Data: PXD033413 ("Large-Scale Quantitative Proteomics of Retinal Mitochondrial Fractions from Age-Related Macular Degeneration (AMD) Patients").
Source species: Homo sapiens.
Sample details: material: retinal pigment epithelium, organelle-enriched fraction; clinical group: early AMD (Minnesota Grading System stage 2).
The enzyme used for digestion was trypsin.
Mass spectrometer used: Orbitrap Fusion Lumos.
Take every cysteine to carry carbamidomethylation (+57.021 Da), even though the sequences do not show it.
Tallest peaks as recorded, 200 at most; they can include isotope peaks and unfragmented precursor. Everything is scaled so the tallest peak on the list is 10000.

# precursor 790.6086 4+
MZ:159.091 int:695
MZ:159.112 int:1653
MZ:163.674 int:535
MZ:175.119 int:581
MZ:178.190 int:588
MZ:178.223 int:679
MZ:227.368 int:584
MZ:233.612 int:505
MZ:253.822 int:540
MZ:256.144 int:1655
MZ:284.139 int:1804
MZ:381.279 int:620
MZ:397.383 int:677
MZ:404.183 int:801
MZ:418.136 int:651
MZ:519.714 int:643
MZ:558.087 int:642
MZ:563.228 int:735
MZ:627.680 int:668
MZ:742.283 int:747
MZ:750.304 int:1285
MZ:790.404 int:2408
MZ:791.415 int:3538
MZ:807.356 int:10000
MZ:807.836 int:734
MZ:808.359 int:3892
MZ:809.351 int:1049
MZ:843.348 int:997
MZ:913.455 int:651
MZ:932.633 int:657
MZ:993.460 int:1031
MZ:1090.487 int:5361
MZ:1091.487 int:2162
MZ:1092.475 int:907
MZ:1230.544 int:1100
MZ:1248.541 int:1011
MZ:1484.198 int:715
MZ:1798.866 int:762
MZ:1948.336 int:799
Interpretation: SVCQEAEHQCQSGLALLGTPWPFNCNR
Posterior probability: 90%
Mods: only the fixed ones
Theoretical neutral mass: 3158.4121 Da
Precursor mass error: -2.1 ppm
Explained intensity: 63%
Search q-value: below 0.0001
Taxon: Homo sapiens
Measured neutral mass: 3158.405 Da
Assigned peaks:
* 807.36 = y6
* 1090.49 = y8
* 808.36 = y6 isotope
* 1091.49 = y8 isotope
* 284.14 = internal-PW
* 256.14 = internal-PW-CO
* 159.11 = a2
* 1230.54 = y10-H2O
* 1248.54 = y10
* 843.35 = b15^2
* 404.18 = y6^2
* 742.28 = b13-H2O^2
* 563.23 = y4
* 807.84 = b14^2
* 159.09 = immonium W
* 418.14 = internal-CQE
* 175.12 = y1